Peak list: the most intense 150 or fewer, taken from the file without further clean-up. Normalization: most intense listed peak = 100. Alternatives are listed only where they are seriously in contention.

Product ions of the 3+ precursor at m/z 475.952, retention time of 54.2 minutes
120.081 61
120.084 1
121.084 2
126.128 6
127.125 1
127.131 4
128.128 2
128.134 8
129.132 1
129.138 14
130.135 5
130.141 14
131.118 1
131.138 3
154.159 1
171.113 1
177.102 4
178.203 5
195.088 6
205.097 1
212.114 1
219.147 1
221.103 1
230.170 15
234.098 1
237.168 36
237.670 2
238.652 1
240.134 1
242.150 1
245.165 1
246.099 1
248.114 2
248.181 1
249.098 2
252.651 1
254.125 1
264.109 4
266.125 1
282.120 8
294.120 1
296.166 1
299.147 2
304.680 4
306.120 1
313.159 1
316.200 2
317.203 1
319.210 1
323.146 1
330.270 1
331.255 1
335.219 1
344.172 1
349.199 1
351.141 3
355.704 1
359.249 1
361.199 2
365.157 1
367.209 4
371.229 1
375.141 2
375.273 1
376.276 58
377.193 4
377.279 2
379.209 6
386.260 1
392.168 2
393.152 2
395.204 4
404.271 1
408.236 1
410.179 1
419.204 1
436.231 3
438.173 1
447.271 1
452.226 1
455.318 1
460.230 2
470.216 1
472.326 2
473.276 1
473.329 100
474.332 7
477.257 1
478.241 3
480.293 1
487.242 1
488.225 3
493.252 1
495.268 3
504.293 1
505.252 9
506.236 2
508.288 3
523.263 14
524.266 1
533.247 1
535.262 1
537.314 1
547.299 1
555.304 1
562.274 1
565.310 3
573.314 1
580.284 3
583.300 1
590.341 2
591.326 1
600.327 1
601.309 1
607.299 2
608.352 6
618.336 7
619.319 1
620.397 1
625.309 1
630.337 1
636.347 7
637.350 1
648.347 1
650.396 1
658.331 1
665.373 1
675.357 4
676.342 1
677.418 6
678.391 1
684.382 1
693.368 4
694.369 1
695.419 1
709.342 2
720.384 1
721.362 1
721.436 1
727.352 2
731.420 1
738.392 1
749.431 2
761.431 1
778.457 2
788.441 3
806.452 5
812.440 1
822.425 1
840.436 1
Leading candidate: LQHGSILGFPK[TMT6plex]
Match confidence: 99%
Share of listed intensity explained: 78% | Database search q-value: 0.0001 | From protein: Glutamate dehydrogenase 1, mitochondrial (Glud1, P26443) | Measured neutral mass: 1424.834 Da
Fragment assignments: 120.081 Imm-F, 121.084 Imm-F M+1, 126.128 tag reporter, 127.125 tag reporter, 127.131 tag reporter, 128.128 tag reporter, 128.134 tag reporter, 129.132 tag reporter, 129.138 tag reporter, 130.135 tag reporter, 130.141 tag reporter, 131.138 tag reporter, 171.113 int. LG, 177.102 int. GF-CO, 195.088 int. HG, 205.097 int. GF, 230.170 cleaved tag, 237.168 y2++, 237.670 y2++ M+1, 242.150 b2, 264.109 int. HGS-H2O, 266.125 int. QH, 282.120 int. HGS, 323.146 int. QHG, 359.249 y1-NH3, 361.199 b3-H2O, 371.229 int. GSIL, 376.276 y1, 377.279 y1 M+1, 379.209 b3, 395.204 int. HGSI, 408.236 a4, 410.179 int. QHGS, 419.204 b4-NH3, 436.231 b4, 455.318 y2-H2O, 473.329 y2, 474.332 y2 M+1, 495.268 a5, 505.252 b5-H2O, 506.236 b5-NH3, 523.263 b5, 524.266 b5 M+1, 608.352 a6, 618.336 b6-H2O, 619.319 b6-NH3, 620.397 y3, 636.347 b6, 637.350 b6 M+1, 677.418 y4, 721.436 a7, 731.420 b7-H2O, 749.431 b7, 778.457 a8, 788.441 b8-H2O, 806.452 b8

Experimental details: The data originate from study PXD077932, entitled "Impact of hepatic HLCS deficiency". The origin of the sample is Mus musculus. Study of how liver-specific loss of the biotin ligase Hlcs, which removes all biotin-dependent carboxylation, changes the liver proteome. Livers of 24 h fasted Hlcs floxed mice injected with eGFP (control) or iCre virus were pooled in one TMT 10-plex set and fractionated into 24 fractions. Recorded for this sample: run type: fraction series; material: liver; genotype: Hlcs floxed; time: 24 h fasted; tmt mix: eGFP-injected control and iCre-injected Hlcs liver knockout; fraction: 8. Protein digestion was performed with trypsin. Run on Orbitrap Fusion Lumos, fragmented with HCD.